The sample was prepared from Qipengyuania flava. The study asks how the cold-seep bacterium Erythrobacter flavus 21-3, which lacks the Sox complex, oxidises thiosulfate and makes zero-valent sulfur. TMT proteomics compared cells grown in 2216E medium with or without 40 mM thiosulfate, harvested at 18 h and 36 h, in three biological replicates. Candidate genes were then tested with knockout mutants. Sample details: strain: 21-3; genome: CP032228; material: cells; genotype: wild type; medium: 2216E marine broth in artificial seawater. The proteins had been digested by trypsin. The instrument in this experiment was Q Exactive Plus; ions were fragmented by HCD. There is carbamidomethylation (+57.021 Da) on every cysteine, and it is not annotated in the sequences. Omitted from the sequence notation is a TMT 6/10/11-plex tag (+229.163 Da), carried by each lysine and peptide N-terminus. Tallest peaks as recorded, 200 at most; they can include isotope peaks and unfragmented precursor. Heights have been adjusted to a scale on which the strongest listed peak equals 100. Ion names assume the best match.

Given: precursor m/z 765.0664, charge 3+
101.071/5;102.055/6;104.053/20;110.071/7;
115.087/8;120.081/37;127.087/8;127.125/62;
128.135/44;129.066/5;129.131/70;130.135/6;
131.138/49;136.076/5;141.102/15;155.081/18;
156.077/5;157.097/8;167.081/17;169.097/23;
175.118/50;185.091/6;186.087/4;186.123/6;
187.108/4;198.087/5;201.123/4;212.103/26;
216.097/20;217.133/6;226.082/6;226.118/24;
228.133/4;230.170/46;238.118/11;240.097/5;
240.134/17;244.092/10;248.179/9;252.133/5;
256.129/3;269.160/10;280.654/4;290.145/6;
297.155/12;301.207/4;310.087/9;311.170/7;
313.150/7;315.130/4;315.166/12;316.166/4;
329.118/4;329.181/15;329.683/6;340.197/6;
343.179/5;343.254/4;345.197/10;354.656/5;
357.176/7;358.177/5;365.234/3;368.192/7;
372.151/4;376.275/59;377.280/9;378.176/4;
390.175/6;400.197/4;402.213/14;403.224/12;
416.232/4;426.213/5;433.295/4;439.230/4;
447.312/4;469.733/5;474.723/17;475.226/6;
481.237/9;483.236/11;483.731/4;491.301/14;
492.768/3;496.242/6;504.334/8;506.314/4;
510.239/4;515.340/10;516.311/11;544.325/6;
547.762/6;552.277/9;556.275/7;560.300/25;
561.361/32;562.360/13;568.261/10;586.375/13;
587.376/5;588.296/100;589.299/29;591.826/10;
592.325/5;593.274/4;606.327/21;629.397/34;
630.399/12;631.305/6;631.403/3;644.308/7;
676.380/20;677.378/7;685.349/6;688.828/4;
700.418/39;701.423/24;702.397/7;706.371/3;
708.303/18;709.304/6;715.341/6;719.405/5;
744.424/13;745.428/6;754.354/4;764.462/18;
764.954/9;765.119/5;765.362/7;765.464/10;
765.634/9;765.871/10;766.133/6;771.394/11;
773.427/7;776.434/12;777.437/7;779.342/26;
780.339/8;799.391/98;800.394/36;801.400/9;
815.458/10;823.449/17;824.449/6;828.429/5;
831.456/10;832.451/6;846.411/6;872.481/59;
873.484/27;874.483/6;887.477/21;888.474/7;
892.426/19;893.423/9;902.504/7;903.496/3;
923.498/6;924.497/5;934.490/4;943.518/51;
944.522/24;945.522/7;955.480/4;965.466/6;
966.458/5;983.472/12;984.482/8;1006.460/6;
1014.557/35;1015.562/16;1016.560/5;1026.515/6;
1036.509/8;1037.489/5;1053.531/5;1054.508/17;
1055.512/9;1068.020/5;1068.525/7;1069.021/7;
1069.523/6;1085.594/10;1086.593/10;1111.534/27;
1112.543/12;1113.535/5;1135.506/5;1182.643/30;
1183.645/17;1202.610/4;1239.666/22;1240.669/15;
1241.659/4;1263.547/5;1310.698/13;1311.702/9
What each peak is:
175.118	y1 +R
290.145	y2 +D
403.224	y3 +L
516.311	y4 +I
629.397	y5 +I
744.424	y6 +D
815.458	y7 +A
872.481	y8 +G
943.518	y9 +A
1014.557	y10 +A
1085.594	y11 +A
1182.643	y12 +P
591.826	y12 2+
1239.666	y13 +G
1310.698	y14 +A
345.197	b1 +D
402.213	b2 +G
588.296	b3 +W
685.349	b4 +P
799.391	b5 +N
983.472	b7 +PS
1054.508	b8 +A
1111.534	b9 +G
965.466	b7-H2O
1036.509	b8-H2O
1037.489	b8-NH3
560.300	a3
771.394	a5
955.480	a7
1026.515	a8
101.071	AG-CO internal
127.087	GP-CO internal
129.066	AG internal
141.102	PA-CO internal
155.081	GP internal
157.097	PS-CO internal
167.081	PS-H2O internal
169.097	PA internal
185.091	PS internal
198.087	SAG-H2O internal
212.103	PN internal
216.097	SAG internal
226.118	AGP internal
238.118	PSA-H2O internal
240.134	PAA internal
244.092	GAD internal
256.129	PSA internal
297.155	AGPA internal
311.170	PAAA internal
313.150	PSAG internal
315.130	AGAD internal
357.176	GADI internal
368.192	PAAAG internal
439.230	PAAAGA internal
481.237	PSAGPA internal
230.170	whole tag
127.125	reporter
128.135	reporter
129.131	reporter
130.135	reporter
131.138	reporter
589.299	b3 isotope
592.325	y12 2+ isotope
630.399	y5 isotope
631.403	y5 2nd isotope
745.428	y6 isotope
800.394	b5 isotope
801.400	b5 2nd isotope
873.484	y8 isotope
874.483	y8 2nd isotope
944.522	y9 isotope
945.522	y9 2nd isotope
984.482	b7 isotope
1015.562	y10 isotope
1016.560	y10 2nd isotope
1055.512	b8 isotope
1086.593	y11 isotope
1112.543	b9 isotope
1183.645	y12 isotope
1240.669	y13 isotope
1311.702	y14 isotope
Possible peptides:
* DGWPNPSAGPAAAGADIILDR - 0.99
Chemical formula: C98[13C]4H158N27[15N]O32 | Calculated monoisotopic mass: 2292.1701 Da | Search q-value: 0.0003 | Neutral mass: 2292.177 Da